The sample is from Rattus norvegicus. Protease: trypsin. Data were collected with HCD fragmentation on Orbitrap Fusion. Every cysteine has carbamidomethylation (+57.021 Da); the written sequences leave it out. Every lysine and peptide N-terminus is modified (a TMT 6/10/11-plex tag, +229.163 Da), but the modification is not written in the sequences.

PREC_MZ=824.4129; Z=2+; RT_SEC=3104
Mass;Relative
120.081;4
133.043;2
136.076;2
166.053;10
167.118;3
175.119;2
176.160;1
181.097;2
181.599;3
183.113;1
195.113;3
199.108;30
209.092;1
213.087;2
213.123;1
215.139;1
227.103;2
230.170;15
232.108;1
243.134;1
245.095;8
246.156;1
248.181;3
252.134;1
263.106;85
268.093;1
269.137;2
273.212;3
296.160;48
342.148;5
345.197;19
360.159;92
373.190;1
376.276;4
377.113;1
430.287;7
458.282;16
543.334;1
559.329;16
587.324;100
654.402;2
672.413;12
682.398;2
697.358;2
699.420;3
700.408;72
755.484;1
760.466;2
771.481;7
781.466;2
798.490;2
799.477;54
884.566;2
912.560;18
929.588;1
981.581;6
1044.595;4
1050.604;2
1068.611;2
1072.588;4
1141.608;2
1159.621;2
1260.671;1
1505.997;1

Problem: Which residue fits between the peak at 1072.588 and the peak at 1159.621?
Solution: The gap amounts to 87.033; the matching residue is serine (S) at residue mass 87.032.

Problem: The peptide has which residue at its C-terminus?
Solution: M, that is, methionine.

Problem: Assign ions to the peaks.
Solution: 166.053 is y1 +M(ox) | 263.106 is y2 +P | 360.159 is y3 +P | 345.197 is b1 +D | 458.282 is b2 +L | 587.324 is b3 +E | 700.408 is b4 +I | 799.477 is b5 +V | 912.560 is b6 +L | 1072.588 is b7 +C | 1159.621 is b8 +S | 199.108 is y2-CH4SO | 245.095 is y2-H2O | 296.160 is y3-CH4SO | 342.148 is y3-H2O | 682.398 is b4-H2O | 781.466 is b5-H2O | 1141.608 is b8-H2O | 430.287 is a2 | 559.329 is a3 | 672.413 is a4 | 771.481 is a5 | 884.566 is a6 | 1044.595 is a7 | 167.118 is PP-CO internal | 195.113 is PP internal | 209.092 is EP-H2O internal | 215.139 is LE-CO internal | 227.103 is EP internal | 243.134 is LE internal | 373.190 is VLC internal | 377.113 is CSE internal | 133.043 is imm(C(cam)) | 230.170 is intact tag

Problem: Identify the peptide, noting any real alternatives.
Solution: DLEIVLCSEPPM(ox)
Chance of being right: 99%

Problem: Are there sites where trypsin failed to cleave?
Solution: It has none.